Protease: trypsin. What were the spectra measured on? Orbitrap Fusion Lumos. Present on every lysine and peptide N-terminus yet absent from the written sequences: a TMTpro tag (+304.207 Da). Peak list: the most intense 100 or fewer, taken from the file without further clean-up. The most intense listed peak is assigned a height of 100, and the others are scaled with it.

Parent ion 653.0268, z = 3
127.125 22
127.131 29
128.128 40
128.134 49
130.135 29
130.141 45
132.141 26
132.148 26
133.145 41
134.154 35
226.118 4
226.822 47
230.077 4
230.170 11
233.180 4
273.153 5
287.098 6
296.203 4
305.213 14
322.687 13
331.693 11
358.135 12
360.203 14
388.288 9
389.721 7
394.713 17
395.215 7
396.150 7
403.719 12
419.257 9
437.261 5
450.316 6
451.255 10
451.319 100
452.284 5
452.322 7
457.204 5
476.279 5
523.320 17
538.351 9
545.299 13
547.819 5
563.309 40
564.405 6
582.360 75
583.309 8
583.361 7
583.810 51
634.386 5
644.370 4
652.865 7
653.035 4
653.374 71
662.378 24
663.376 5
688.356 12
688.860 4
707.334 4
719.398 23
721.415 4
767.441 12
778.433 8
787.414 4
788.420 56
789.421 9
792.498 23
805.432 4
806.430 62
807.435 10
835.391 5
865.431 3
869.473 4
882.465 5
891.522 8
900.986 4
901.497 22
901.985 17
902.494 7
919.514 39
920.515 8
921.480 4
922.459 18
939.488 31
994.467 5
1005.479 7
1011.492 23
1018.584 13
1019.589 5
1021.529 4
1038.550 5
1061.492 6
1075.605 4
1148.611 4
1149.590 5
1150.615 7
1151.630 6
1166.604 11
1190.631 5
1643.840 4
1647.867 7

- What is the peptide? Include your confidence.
    NGSVGSLVGDNAMK - 0.99

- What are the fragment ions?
  451.319,y1
582.360,y2
806.430,b6
788.420,b6-H2O
128.134,tag reporter
130.141,tag reporter
133.145,tag reporter
128.128,tag reporter
563.309,b3
919.514,b7
134.154,tag reporter
939.488,y6
130.135,tag reporter
127.131,tag reporter
132.141,tag reporter
132.148,tag reporter
662.378,b4
719.398,b5
127.125,tag reporter
901.497,b7-H2O
922.459,y6-NH3
305.213,cleaved tag
545.299,b3-H2O
1018.584,b8
767.441,y4
358.135,internal-GDNA
807.435,b6 iso1
419.257,b1
789.421,b6-H2O iso1
891.522,a7
920.515,b7 iso1
778.433,a6
583.361,y2 iso1
902.494,b7-H2O iso1
452.322,y1 iso1
287.098,internal-GDN
476.279,b2
634.386,a4
882.465,y5
1019.589,b8 iso1
1038.550,y7
663.376,b4 iso1
1190.631,b10
1075.605,b9
644.370,b4-H2O
921.480,y6-H2O
230.077,internal-DN
1021.529,y7-NH3
865.431,y5-NH3

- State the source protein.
  Copper-containing nitrite reductase (Bd2608, Q6MK08), residues 219 to 232.

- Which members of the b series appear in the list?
  b1, b2, b3, b4, b5, b6, b7, b8, b9 and b10.

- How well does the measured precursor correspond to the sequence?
  -0.5 ppm, based on a calculated m/z of 653.0271.

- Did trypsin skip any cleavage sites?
  Count: 0.